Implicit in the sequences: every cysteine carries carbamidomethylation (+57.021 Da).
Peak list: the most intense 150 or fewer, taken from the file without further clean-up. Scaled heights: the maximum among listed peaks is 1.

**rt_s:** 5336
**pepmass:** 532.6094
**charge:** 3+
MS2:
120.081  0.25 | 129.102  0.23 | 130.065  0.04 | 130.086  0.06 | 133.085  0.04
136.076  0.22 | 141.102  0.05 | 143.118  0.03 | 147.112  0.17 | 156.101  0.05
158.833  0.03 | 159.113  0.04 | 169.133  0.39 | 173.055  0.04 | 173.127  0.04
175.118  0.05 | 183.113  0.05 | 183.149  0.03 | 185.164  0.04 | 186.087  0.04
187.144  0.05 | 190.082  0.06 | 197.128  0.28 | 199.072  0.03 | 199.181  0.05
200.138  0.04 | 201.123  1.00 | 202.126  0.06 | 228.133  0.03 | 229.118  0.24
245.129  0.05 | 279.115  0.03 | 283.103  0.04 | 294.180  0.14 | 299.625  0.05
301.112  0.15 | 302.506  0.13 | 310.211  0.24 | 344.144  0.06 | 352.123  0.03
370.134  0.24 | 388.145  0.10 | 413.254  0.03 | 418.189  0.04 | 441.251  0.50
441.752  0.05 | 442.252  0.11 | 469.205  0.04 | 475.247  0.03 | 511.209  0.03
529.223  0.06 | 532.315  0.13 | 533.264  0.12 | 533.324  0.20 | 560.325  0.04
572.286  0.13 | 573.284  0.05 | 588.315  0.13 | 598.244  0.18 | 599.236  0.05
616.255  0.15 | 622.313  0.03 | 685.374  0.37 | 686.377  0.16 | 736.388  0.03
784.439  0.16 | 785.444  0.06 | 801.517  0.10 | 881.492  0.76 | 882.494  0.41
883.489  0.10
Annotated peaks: y1 +K 147.112 | y2 +F 294.180 | y3 +F 441.251 | y4 +M 572.286 | y5 +L 685.374 | y6 +V 784.439 | y7 +P 881.492 | b2 +DI 229.118 | b3 +D 344.144 | b5 +GQ 529.223 | b6 +S 616.255 | y1-H2O 129.102 | y1-NH3 130.086 | b5-H2O 511.209 | b6-H2O 598.244 | a2 201.123 | internal VP-CO 169.133 | internal DG 173.055 | internal GQ 186.087 | internal VP 197.128 | internal LM 245.129 | internal MF 279.115 | internal DGQ 301.112 | internal PVL 310.211 | internal DGQS 388.145 | internal PVLMF 588.315 | imm. F 120.081 | a2 isotope 202.126 | y3 isotope 442.252 | y4 isotope 573.284 | y5 isotope 686.377 | y6 isotope 785.444 | y7 isotope 882.494 | y7 2nd isotope 883.489
Proposed peptides: {"DIDGQSVPVLMFFK": "99%"}
Mods: none | Calculated mass: 1594.8065 Da | Precursor mass error: -0.1 ppm | Bonds covered: 11 of 13 | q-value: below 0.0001 | Protein: Translationally-controlled tumor protein homolog (100118434, A0A7M7H9E7) | Order not shown by the fragments: D1-I2, G4-Q5

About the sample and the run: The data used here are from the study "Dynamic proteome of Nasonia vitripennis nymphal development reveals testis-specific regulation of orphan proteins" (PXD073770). Derived from Nasonia vitripennis. Protein digestion was performed with trypsin. What were the spectra measured on? Q Exactive HF.